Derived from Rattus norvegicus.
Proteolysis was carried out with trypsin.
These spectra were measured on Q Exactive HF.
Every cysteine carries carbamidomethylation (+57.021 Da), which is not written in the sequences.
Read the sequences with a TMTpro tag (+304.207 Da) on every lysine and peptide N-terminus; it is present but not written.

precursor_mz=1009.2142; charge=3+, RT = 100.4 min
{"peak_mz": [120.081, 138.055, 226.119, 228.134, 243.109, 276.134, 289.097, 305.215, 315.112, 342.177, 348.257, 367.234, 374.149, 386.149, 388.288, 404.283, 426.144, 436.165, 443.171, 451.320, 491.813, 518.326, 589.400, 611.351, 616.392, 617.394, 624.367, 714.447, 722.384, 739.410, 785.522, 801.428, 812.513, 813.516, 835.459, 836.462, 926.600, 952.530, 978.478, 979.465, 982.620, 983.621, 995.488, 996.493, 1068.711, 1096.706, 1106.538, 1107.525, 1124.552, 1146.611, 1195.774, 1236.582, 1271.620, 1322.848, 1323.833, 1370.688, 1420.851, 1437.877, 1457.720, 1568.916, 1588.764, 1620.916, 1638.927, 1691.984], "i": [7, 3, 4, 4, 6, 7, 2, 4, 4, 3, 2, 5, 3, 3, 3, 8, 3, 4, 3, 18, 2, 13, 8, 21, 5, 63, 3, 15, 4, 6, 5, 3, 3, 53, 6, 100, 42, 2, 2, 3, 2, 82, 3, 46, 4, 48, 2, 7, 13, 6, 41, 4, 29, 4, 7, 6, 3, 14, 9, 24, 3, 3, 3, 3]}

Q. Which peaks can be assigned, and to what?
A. 451.320 (y1), 611.351 (y2), 739.410 (y3), 836.462 (y4), 996.493 (y5), 1124.552 (y6), 1271.620 (y7), 1370.688 (y8), 1457.720 (y9), 1588.764 (y10), 404.283 (b1), 518.326 (b2), 617.394 (b3), 714.447 (b4), 813.516 (b5), 926.600 (b6), 983.621 (b7), 1096.706 (b8), 1195.774 (b9), 1323.833 (b10), 1437.877 (b11), 1568.916 (b12), 722.384 (y3-17), 979.465 (y5-17), 1107.525 (y6-17), 1420.851 (b11-17), 1638.927 (b13-17), 589.400 (a3), 785.522 (a5), 1068.711 (a8), 226.119 (internal PQ), 228.134 (internal VQ), 243.109 (internal QN), 276.134 (internal FQ), 289.097 (internal QC), 342.177 (internal VQN), 367.234 (internal PVLG), 374.149 (internal QNM), 386.149 (internal QCP), 436.165 (internal FQC), 120.081 (F immonium), 305.215 (tag ion)

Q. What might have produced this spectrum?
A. VNVPVLGLVQNMSVFQCPQCK (prob. 99%)

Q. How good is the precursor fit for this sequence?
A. The calculated value is m/z 1009.2142, and the resulting error is 0.0 ppm.

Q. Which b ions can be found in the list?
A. b1, b2, b3, b4, b5, b6, b7, b8, b9, b10, b11 and b12.

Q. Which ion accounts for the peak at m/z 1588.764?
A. The identity of the m/z 1588.764 peak is y10: the last 10 residues (MSVFQCPQCK), charge 1+.